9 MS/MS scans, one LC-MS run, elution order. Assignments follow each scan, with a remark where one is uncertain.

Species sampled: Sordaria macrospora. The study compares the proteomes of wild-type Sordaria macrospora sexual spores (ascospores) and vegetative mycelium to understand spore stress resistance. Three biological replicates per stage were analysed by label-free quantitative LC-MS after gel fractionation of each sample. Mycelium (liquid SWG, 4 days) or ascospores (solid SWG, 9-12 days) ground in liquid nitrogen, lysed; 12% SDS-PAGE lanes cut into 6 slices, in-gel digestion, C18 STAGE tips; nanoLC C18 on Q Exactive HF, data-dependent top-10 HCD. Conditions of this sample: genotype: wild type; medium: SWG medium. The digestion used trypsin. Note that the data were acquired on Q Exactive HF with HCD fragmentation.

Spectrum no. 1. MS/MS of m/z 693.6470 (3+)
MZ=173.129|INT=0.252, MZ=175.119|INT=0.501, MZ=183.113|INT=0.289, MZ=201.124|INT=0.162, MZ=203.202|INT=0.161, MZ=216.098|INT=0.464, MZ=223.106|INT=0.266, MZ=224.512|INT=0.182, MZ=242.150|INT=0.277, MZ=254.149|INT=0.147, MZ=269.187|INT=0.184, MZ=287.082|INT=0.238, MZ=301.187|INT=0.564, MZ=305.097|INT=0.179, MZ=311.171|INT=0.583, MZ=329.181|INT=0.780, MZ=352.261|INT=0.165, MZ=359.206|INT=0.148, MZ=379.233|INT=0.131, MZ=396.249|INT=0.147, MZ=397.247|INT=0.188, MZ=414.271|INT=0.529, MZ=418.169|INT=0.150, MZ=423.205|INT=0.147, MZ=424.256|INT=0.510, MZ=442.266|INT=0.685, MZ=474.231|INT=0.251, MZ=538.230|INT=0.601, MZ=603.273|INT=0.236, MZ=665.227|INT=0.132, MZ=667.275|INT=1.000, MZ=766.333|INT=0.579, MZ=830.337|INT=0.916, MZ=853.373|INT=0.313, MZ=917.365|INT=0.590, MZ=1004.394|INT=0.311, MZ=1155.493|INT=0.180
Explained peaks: {"175.119": "y1", "423.205": "y3", "538.230": "y4", "667.275": "y5", "830.337": "y6", "917.365": "y7", "1004.394": "y8", "201.124": "b2", "329.181": "b4", "442.266": "b5", "359.206": "y3-CH4SO", "474.231": "y4-CH4SO", "603.273": "y5-CH4SO", "766.333": "y6-CH4SO", "853.373": "y7-CH4SO", "1155.493": "y10-CH4SO", "183.113": "b2-H2O", "254.149": "b3-H2O", "311.171": "b4-H2O", "424.256": "b5-H2O", "173.129": "a2", "301.187": "a4", "414.271": "a5", "216.098": "int(TN)", "242.150": "int(AGL)"}
Rank 1: LSAGLIGSC[Carbamidomethyl]TNSSYEDM[Oxidation]TR at M+1
How sure: almost certain
Cleavages seen: 10 of 18
Source protein: Aconitate hydratase, mitochondrial (SMACR_05601, A0A8S8ZDA9)
Precursor neutral mass: 2077.919 Da (M+1 peak)

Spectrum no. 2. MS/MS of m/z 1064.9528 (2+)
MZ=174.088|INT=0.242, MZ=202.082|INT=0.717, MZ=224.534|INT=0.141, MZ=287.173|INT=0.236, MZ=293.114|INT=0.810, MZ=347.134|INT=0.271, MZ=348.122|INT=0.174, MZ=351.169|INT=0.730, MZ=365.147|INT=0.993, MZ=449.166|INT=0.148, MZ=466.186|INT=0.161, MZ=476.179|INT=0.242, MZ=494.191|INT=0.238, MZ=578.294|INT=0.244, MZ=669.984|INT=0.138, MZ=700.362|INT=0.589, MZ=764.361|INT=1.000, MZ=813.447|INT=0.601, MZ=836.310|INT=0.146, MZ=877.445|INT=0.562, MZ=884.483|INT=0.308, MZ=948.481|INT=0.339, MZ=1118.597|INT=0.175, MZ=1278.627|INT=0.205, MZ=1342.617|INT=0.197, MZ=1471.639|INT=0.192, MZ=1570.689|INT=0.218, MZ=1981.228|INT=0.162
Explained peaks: {"351.169": "y3", "578.294": "y5", "764.361": "y7", "877.445": "y8", "948.481": "y9", "1342.617": "y12", "1471.639": "y13", "202.082": "b2", "365.147": "b3", "494.191": "b4", "287.173": "y3-CH4SO", "700.362": "y7-CH4SO", "813.447": "y8-CH4SO", "884.483": "y9-CH4SO", "347.134": "b3-H2O", "348.122": "b3-NH3", "476.179": "b4-H2O", "174.088": "a2", "293.114": "int(YE)"}
Rank 1: NSYEYEC[Carbamidomethyl]SFALGENIGM[Oxidation]K at M+1
How sure: almost certain
Cleavages seen: 10 of 17
Source protein: Elongation factor 3 (SMACR_03040, A0A8S8ZNZ7)
Precursor neutral mass: 2127.891 Da (M+1 peak)

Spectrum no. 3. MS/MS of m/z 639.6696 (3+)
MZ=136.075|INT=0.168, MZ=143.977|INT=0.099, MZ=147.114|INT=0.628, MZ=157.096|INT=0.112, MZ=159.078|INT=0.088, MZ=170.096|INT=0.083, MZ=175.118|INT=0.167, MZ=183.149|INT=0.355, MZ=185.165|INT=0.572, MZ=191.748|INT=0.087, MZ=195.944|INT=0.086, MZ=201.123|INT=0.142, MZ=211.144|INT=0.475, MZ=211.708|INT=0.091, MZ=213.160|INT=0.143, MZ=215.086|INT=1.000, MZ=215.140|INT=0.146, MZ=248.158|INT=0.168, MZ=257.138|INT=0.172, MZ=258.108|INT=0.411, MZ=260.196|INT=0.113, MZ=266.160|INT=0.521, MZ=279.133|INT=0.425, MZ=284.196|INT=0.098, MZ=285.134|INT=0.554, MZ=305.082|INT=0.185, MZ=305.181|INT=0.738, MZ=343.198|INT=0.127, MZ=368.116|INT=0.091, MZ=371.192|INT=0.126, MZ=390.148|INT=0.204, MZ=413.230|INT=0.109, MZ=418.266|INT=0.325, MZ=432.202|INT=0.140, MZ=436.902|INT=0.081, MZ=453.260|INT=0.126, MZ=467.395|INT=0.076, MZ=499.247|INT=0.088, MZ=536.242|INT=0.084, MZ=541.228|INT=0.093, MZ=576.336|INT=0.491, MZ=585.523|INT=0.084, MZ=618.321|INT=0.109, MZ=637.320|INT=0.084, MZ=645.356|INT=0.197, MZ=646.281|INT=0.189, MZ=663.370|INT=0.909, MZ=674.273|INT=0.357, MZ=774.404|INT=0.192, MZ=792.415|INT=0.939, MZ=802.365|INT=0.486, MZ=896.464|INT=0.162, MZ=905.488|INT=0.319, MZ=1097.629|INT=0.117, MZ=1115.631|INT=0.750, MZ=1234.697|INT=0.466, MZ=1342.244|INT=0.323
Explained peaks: {"147.114": "y1", "248.158": "y2", "305.181": "y3", "418.266": "y4", "576.336": "y6", "663.370": "y7", "792.415": "y8", "905.488": "y9", "453.260": "y9 2+", "1115.631": "y11", "390.148": "b3", "674.273": "b5", "802.365": "b6", "201.123": "y4-NH3 2+", "645.356": "y7-H2O", "774.404": "y8-H2O", "1097.629": "y11-H2O", "215.086": "a2", "646.281": "a5", "159.078": "int(GT)", "183.149": "int(PL-CO)", "211.144": "int(PL)", "215.140": "int(TL)", "257.138": "int(FH-CO)", "266.160": "int(HK)", "285.134": "int(FH)", "413.230": "int(FHK)", "432.202": "int(FFH)"}
Rank 1: C[Pyro-carbamidomethyl]VFFHKPLLESGTLGTK
How sure: more likely than not
Precursor neutral mass: 1915.987 Da

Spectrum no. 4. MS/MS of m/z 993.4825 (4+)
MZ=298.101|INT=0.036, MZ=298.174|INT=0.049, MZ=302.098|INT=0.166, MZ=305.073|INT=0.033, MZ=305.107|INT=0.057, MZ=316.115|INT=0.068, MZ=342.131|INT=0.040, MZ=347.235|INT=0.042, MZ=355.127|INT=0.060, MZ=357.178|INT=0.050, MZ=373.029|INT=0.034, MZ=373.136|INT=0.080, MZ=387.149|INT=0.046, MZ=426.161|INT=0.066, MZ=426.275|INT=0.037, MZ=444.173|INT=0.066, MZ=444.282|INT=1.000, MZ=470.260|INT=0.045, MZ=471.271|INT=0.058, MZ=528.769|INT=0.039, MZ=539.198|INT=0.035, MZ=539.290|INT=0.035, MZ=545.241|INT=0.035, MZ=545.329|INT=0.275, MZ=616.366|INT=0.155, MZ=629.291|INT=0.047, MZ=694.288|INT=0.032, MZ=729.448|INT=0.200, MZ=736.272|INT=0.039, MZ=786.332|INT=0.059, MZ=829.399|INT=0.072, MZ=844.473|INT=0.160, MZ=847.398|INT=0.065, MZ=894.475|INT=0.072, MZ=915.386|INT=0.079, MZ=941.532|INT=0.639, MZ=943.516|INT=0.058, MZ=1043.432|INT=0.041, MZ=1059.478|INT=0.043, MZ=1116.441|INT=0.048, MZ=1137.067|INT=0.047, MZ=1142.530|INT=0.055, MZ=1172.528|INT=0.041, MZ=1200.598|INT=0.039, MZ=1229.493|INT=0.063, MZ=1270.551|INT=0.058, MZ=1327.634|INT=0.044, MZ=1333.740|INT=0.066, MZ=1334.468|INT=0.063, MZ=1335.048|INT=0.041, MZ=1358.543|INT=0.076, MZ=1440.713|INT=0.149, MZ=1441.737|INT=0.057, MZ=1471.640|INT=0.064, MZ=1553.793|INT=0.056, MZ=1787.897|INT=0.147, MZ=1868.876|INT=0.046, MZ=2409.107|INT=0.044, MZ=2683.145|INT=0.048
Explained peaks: {"347.235": "y3", "444.282": "y4", "545.329": "y5", "616.366": "y6", "729.448": "y7", "844.473": "y8", "941.532": "y9", "471.271": "y9 2+", "1440.713": "y14", "1553.793": "y15", "1787.897": "y17", "894.475": "y17 2+", "1137.067": "y21 2+", "316.115": "b3", "373.136": "b4", "444.173": "b5", "736.272": "b7", "1116.441": "b10", "1229.493": "b11", "1358.543": "b12", "1471.640": "b13", "426.275": "y4-H2O", "298.101": "b3-H2O", "355.127": "b4-H2O", "426.161": "b5-H2O", "298.174": "int(PIS)", "302.098": "int(DEG)", "357.178": "int(EIN)", "387.149": "int(EGAE)", "470.260": "int(IEIN)"}
Rank 1: ADEGAEYDQHIEINLNELEPHIN[Ammonia-loss]GPFTPDLATPISK
How sure: more likely than not
Precursor neutral mass: 3969.901 Da

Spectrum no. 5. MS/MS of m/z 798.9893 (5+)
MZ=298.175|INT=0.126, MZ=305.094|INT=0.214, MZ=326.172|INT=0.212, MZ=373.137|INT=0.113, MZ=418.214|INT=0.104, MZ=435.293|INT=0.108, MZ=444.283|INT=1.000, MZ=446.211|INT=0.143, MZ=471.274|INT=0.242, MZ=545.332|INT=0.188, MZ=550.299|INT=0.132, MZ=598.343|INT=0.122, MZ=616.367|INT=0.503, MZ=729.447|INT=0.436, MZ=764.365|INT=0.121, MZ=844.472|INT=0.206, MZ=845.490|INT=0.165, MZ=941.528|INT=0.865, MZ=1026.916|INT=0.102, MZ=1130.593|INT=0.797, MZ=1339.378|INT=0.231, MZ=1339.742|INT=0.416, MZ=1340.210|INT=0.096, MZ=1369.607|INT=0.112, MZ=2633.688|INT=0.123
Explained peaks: {"444.283": "y4", "545.332": "y5", "616.367": "y6", "729.447": "y7", "844.472": "y8", "941.528": "y9", "471.274": "y9 2+", "373.137": "b4", "298.175": "int(PIS)", "326.172": "int(PDL)"}
Rank 1: ADEGAEYDQHIEINLNELEPHIN[Deamidated]GPFTPDLATPISK at M+2
How sure: about even
Not ruled out: ADEGAEYDQHIEIN[Deamidated]LNELEPHINGPFTPDLATPISK at M+2 - less likely; ADEGAEYDQHIEINLN[Deamidated]ELEPHINGPFTPDLATPISK at M+2 - less likely
Precursor neutral mass: 3989.910 Da (M+2 peak)

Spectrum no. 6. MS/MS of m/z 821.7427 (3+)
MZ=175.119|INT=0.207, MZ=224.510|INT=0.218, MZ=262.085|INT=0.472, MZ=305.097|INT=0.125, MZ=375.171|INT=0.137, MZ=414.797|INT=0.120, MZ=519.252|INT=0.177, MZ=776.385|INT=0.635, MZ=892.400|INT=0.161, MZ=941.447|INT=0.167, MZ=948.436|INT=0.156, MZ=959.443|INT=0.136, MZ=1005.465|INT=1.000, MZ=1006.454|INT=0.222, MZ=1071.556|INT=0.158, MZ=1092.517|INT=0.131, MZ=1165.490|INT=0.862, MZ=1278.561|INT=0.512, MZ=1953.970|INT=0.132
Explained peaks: {"175.119": "y1", "519.252": "y5", "776.385": "y8", "948.436": "y10", "1005.465": "y11", "1165.490": "y12", "1278.561": "y13", "262.085": "b2", "375.171": "b3", "1071.556": "b10", "941.447": "b9-NH3"}
Rank 1: NM[Oxidation]ILNGIDALIIC[Carbamidomethyl]GGDGSLTGADR at M+1
How sure: more likely than not
Not ruled out: NM[Oxidation]ILN[Deamidated]GIDALIIC[Carbamidomethyl]GGDGSLTGADR - less likely
Either deamidation, or the instrument picked a heavier isotope.
Source protein: ATP-dependent 6-phosphofructokinase (SMACR_01314, A0A8S8ZWE2)
Precursor neutral mass: 2462.206 Da (M+1 peak)

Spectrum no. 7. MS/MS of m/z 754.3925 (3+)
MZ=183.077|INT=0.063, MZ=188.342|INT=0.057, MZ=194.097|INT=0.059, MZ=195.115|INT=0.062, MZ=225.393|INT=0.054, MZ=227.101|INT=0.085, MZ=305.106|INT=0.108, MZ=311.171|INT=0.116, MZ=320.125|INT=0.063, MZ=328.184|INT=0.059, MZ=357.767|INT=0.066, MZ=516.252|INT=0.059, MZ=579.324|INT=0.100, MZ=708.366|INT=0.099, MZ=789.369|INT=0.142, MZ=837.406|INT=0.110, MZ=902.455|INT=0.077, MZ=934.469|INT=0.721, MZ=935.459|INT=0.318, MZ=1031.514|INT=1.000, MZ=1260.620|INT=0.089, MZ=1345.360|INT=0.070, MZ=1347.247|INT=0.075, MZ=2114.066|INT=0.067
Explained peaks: {"579.324": "y5", "708.366": "y6", "837.406": "y7", "934.469": "y8", "1031.514": "y9", "516.252": "y9 2+", "789.369": "b8", "902.455": "b9", "2114.066": "y20-NH3", "183.077": "b2-H2O", "227.101": "int(PE)", "320.125": "int(N[Deamidated]GF)", "328.184": "int(IVD)"}
Rank 1: EAGVN[Deamidated]GFIIVDLPPEEAVSFR at M+1
How sure: highly likely
Cleavages seen: 7 of 20
Source protein: Tryptophan synthase (SMACR_08139, A0A8S8ZDN7)
Precursor neutral mass: 2260.156 Da (M+1 peak)

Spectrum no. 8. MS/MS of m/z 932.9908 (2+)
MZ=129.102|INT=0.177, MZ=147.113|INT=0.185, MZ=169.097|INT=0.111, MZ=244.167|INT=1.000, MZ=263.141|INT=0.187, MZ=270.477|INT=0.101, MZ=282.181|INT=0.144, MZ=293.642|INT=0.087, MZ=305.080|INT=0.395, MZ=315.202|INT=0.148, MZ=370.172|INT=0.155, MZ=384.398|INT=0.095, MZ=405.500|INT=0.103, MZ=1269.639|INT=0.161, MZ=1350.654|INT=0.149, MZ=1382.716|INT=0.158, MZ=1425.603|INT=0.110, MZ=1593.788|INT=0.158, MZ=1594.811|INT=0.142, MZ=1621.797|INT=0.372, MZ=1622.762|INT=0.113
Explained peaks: {"147.113": "y1", "244.167": "y2", "315.202": "y3", "1269.639": "y11", "1382.716": "y12", "370.172": "b4", "1350.654": "b12", "1621.797": "b15", "129.102": "y1-H2O", "169.097": "int(PA)", "282.181": "int(PAI)"}
Rank 1: NSPAIIFIDEIDSIAPK with a sodium ion in place of a proton (+21.982 Da); the site is not settled
How sure: about even
Precursor neutral mass: 1863.967 Da

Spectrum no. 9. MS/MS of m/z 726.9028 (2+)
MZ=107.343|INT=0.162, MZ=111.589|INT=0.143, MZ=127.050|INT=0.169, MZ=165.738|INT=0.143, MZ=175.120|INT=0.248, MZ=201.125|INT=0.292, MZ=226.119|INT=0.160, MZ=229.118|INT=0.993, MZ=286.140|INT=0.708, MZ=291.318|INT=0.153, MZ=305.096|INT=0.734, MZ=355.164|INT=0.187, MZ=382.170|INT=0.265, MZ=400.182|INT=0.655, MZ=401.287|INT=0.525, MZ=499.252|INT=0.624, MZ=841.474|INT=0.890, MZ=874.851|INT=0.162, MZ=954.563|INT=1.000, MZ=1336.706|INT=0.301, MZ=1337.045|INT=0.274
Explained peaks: {"175.120": "y1", "401.287": "y3", "841.474": "y7", "954.563": "y8", "229.118": "b2", "286.140": "b3", "400.182": "b4", "499.252": "b5", "382.170": "b4-H2O", "201.125": "a2"}
Rank 1: [Formyl]-SLGNVIDPLDIIR
How sure: more likely than not
Not ruled out: S[Formyl]LGNVIDPLDIIR - less likely
Too few site-determining ions to place the modification firmly.
Source protein: Valine--tRNA ligase, mitochondrial (SMACR_05409, A0A8S8ZMW2)
Precursor neutral mass: 1451.791 Da